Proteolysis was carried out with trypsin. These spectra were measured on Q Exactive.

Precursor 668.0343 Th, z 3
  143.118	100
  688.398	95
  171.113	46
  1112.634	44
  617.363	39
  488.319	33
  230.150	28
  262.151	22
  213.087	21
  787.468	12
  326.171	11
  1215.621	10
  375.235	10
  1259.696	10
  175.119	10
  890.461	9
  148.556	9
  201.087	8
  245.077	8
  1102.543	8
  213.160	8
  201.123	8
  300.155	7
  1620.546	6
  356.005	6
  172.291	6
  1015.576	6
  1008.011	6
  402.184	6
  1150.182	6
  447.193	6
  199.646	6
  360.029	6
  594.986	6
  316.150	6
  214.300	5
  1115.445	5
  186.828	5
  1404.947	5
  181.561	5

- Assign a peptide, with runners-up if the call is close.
  GLEDVTKFPDLVAELLSR - secure

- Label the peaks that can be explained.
  143.118  a2
171.113  b2
175.119  y1
201.087  internal AE
201.123  internal VT
213.087  internal PD
213.160  internal LV
230.150  internal TK
245.077  internal ED
262.151  y2
300.155  b3
316.150  internal DVT
326.171  internal PDL
375.235  y3
488.319  y4
617.363  y5
688.398  y6
787.468  y7
890.461  b8
1015.576  y9
1102.543  b10
1112.634  y10
1215.621  b11
1259.696  y11

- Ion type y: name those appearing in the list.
  y1, y2, y3, y4, y5, y6, y7, y9, y10 and y11.